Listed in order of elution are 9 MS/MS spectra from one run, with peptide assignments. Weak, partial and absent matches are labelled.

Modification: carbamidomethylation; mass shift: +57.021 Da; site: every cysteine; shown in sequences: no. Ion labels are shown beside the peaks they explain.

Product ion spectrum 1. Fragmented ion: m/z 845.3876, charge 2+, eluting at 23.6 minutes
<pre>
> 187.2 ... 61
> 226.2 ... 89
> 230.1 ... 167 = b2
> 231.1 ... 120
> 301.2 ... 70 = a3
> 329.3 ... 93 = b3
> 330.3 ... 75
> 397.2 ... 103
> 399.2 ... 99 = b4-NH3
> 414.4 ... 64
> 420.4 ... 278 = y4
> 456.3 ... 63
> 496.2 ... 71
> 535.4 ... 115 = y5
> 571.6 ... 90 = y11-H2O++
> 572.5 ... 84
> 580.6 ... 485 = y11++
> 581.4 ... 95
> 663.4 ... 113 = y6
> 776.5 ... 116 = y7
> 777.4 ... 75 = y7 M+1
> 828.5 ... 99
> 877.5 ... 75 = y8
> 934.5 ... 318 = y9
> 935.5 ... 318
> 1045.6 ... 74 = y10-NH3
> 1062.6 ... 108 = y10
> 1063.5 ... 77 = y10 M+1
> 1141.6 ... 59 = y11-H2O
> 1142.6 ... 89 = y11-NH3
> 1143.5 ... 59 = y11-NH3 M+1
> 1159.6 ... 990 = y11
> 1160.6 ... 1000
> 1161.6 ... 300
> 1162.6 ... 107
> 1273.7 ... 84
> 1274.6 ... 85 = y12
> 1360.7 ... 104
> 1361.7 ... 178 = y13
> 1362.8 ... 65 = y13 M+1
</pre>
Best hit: NDVSN[+0.9840]PQGTLQDGTSR (0.35)

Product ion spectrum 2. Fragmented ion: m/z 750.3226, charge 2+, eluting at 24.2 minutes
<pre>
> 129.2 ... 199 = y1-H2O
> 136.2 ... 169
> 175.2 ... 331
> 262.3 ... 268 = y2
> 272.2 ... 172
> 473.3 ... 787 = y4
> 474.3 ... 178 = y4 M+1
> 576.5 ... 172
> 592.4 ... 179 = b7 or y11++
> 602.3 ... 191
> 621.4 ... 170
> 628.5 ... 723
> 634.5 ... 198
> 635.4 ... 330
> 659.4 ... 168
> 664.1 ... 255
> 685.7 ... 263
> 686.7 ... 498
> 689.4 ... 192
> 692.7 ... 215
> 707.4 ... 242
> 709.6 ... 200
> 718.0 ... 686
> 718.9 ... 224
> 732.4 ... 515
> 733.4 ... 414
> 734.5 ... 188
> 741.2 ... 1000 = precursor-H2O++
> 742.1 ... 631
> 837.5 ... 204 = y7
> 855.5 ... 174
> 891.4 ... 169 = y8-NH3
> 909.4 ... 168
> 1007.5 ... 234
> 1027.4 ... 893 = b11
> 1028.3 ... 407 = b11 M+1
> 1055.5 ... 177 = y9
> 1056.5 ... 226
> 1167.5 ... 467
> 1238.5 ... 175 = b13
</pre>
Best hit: GDSGGAFAVQDPNDK with a sodium ion in place of a proton (+21.982 Da) (unlocalised) (0.40)

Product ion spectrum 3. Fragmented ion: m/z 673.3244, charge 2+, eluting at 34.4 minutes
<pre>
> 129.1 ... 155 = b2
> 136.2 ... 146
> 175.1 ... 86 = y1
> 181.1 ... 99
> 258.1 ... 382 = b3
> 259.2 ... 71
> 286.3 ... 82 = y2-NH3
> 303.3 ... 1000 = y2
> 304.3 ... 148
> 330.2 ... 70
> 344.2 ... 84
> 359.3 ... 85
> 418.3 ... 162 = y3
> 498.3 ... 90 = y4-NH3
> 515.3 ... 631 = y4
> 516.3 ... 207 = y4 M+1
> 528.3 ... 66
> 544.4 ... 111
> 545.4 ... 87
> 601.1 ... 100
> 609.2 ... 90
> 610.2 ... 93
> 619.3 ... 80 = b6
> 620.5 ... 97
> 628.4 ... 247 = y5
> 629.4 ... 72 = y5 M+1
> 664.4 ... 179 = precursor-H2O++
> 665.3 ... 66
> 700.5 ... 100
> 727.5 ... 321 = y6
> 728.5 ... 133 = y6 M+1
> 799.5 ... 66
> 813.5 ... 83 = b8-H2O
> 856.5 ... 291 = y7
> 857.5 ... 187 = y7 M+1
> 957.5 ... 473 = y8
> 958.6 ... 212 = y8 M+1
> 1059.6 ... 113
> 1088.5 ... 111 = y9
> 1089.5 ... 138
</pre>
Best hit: AGEMTEVLPN[+0.9840]QR (0.95)
Molecular formula: C55H92N16O21S
Calculated mass: 1344.6344 Da
Organism: Homo sapiens
Order not shown by the fragments: A1-G2

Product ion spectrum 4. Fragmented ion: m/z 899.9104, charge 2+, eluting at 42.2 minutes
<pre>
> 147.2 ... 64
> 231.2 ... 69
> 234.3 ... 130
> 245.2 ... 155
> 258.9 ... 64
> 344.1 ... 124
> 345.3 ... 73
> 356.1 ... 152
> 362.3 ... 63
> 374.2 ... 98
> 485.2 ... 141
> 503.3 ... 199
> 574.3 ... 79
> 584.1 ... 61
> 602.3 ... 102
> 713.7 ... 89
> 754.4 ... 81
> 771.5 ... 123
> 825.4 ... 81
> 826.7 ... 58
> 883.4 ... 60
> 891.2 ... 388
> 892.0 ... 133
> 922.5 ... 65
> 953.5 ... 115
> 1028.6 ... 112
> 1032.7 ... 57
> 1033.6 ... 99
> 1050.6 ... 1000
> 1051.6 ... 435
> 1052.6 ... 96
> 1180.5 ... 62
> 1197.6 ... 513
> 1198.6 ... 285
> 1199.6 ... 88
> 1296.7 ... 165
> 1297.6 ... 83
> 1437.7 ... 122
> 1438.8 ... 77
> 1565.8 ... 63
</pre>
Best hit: not identified

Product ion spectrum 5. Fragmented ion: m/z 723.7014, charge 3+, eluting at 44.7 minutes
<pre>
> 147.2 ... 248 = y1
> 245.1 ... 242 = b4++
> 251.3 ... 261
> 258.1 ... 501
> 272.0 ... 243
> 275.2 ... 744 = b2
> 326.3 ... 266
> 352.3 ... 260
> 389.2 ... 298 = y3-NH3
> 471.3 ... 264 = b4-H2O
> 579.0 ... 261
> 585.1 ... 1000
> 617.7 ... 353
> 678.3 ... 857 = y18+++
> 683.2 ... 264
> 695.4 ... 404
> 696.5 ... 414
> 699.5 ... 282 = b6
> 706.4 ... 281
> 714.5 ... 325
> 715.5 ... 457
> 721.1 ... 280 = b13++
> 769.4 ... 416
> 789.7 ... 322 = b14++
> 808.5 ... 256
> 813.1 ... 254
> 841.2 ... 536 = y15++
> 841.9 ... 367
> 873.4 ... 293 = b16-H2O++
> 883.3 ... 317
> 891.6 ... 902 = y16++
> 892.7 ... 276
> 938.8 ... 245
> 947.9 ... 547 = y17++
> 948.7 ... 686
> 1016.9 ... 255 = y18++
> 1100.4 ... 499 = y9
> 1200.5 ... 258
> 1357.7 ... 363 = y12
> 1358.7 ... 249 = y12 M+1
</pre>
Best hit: HHITPLLSAVYEGHVSCVK, carrying a sodium ion in place of a proton (+21.982 Da) at an undetermined site (0.90)
Organism: Homo sapiens

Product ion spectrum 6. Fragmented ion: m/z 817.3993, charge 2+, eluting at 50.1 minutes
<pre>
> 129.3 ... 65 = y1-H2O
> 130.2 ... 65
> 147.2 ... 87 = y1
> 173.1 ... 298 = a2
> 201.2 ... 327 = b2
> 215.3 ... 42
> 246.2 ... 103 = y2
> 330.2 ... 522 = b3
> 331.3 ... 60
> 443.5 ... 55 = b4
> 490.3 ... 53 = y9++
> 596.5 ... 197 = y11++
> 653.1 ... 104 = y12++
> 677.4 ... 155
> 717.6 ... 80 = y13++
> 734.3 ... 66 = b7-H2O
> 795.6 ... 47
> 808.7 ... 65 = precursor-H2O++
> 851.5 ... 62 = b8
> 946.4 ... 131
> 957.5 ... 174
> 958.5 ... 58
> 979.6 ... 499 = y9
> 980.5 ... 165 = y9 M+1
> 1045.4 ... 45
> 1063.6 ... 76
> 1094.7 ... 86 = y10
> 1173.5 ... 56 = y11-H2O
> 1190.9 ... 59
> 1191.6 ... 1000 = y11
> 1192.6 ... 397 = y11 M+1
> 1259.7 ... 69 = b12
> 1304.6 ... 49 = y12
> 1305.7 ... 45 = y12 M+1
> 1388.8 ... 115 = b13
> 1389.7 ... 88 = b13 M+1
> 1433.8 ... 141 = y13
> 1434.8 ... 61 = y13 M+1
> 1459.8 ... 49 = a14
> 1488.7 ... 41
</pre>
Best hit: TVEIPDPVEAGEEVK with a sodium ion in place of a proton (+21.982 Da) (unlocalised) (0.90)
Organism: Homo sapiens

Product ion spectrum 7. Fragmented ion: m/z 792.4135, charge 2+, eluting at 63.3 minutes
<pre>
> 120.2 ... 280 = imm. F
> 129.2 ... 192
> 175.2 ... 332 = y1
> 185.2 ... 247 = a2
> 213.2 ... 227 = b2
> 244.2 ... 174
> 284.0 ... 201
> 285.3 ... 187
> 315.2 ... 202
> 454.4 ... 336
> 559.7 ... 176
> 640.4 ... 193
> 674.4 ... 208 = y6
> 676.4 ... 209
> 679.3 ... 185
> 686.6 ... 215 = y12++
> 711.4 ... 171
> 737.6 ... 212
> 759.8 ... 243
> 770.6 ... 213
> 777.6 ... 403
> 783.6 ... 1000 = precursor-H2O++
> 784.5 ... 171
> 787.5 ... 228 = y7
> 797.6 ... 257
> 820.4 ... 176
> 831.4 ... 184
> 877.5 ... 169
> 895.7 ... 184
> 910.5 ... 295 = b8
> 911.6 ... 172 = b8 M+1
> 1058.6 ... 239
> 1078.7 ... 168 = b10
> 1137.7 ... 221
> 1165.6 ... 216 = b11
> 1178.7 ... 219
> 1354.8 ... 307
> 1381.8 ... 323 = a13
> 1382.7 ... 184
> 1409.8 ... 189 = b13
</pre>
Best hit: VLFASQEIPASPFR + a sodium ion in place of a proton (+21.982 Da) (site open) (0.35)

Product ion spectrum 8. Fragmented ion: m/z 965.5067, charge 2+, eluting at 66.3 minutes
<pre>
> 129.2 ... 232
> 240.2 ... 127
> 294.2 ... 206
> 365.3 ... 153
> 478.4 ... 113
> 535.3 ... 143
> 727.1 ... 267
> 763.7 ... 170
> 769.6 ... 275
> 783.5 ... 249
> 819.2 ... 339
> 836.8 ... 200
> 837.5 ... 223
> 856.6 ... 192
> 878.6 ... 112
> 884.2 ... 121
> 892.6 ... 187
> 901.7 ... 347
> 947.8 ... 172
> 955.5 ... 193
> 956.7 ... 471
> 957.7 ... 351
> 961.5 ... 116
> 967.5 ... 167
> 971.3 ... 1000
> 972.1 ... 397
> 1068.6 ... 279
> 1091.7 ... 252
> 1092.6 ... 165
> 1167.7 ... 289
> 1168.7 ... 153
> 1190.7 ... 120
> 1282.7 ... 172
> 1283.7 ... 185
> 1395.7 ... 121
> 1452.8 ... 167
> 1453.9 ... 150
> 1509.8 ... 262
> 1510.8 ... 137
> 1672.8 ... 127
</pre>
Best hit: unassigned

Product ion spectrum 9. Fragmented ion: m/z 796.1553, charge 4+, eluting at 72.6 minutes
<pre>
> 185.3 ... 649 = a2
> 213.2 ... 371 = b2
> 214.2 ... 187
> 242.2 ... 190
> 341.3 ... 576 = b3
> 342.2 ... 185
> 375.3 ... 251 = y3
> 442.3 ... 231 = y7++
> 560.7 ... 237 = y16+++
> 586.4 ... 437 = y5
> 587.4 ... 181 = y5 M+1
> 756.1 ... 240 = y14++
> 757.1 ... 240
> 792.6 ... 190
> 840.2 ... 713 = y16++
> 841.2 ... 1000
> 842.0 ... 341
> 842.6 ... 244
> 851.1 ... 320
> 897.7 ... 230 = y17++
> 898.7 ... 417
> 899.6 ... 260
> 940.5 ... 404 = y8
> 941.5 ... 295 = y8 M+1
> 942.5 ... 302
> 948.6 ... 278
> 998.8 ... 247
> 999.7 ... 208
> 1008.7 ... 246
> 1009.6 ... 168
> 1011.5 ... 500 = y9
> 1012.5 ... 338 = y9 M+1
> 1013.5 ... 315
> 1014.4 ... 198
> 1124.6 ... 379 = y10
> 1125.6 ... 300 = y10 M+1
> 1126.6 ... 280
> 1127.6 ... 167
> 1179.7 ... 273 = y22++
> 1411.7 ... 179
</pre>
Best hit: VIQLGTLVDNLTVDPATGDILAGCHPNPMK + a sodium ion in place of a proton (+21.982 Da) (site open) (0.40)

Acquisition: Sample source (organism): Homo sapiens. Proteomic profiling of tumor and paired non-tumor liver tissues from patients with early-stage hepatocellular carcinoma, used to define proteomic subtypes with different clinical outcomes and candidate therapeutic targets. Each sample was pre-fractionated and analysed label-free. The protease used was trypsin. For these measurements the instrument was Orbitrap Fusion and fragmentation was done by HCD. Fragments were measured at unit resolution, so match them within 0.5 m/z.